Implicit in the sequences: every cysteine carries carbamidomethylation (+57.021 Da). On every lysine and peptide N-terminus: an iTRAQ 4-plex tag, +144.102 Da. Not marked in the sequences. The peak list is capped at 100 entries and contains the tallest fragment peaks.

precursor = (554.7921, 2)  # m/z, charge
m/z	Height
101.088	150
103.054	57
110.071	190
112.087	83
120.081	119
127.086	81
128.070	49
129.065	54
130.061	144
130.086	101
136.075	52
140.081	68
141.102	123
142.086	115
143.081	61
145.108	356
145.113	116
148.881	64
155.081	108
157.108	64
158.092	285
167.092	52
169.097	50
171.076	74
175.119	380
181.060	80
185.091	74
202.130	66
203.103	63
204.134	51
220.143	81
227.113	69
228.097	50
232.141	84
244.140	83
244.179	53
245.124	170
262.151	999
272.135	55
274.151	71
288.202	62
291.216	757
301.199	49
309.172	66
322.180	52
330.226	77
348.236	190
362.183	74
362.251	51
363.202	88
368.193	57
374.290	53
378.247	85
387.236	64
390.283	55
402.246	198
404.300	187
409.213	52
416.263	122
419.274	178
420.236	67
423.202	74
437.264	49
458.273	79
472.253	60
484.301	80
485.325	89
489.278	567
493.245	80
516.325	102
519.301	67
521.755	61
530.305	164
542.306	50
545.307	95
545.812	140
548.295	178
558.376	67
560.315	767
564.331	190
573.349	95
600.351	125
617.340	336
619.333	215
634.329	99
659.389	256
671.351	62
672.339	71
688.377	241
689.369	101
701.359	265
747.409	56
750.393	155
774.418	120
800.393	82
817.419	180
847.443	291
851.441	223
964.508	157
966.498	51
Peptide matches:
1. FQQAIDSR [99%]
Formula: C45[13C]3H77N14[15N]O15
Calculated mass: 1107.5795 Da
Error: -8.8 ppm
Bonds covered: 6 of 7
Species: Homo sapiens
Observed mass: 1107.570 Da
Order not fixed by the main ion series: I5-D6
Annotated peaks: 175.119 -> y1 +R, 262.151 -> y2 +S, 817.419 -> y7, 409.213 -> y7^2, 420.236 -> b2 +FQ, 548.295 -> b3 +Q, 619.333 -> b4 +A, 847.443 -> b6 +ID, 157.108 -> y1-H2O, 158.092 -> y1-NH3, 244.140 -> y2-H2O, 245.124 -> y2-NH3, 472.253 -> y4-H2O, 671.351 -> y6-H2O, 800.393 -> y7-NH3, 112.087 -> R-NH3 immonium, 120.081 -> F immonium, 145.108 -> intact tag

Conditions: The origin of the sample is Homo sapiens. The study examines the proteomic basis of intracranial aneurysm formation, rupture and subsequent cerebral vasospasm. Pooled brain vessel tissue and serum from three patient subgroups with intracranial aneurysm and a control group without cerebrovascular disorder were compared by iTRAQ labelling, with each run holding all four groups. Recorded for this sample: material: brain vessel tissue; groups in itraq mix: control and three intracranial aneurysm subgroups (pooled). The peptides come from proteins digested with trypsin. Setup: LTQ Orbitrap, HCD.